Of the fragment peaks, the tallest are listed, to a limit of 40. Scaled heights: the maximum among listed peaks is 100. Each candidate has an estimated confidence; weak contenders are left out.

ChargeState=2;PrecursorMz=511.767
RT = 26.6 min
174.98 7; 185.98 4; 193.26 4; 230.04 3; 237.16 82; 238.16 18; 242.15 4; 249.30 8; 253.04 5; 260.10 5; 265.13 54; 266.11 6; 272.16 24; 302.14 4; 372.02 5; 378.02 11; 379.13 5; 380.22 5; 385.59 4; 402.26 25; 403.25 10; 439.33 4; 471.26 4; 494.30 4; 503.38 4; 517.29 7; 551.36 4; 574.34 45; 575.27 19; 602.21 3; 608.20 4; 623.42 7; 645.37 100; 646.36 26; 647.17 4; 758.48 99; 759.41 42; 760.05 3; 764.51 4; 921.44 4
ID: TYLAGDGAVR
Estimated probability: 0.99
Mods: none | Elemental formula: C44H71N13O15 | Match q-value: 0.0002
Explained peaks:
174.98 7 <?>; 185.98 4 <?>; 193.26 4 <?>; 230.04 3 <?>; 237.16 82 <a2>; 238.16 18 <?>; 242.15 4 <?>; 249.30 8 <?>; 253.04 5 <?>; 260.10 5 <?>; 265.13 54 <b2>; 266.11 6 <?>; 272.16 24 <?>; 302.14 4 <?>; 372.02 5 <?>; 378.02 11 <b3>; 379.13 5 <?>; 380.22 5 <?>; 385.59 4 <?>; 402.26 25 <y4>; 403.25 10 <?>; 439.33 4 <?>; 471.26 4 <?>; 494.30 4 <?>; 503.38 4 <?>; 517.29 7 <y5>; 551.36 4 <?>; 574.34 45 <y6>; 575.27 19 <y6 13C>; 602.21 3 <?>; 608.20 4 <?>; 623.42 7 <?>; 645.37 100 <y7>; 646.36 26 <y7 13C>; 647.17 4 <?>; 758.48 99 <y8>; 759.41 42 <y8 13C>; 760.05 3 <?>; 764.51 4 <?>; 921.44 4 <y9>

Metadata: Conditions of this sample: organism: enrichment culture (Acetobacterium wieringae and Comamonas sp.); material: cells; medium: H2/bicarbonate minimal medium; treatment: no isoprene; time: 10 days. The proteins were cleaved with trypsin. Mass spectrometer: Orbitrap Fusion Lumos. Fragmentation method: HCD. Fragment m/z values are accurate only to about 0.5.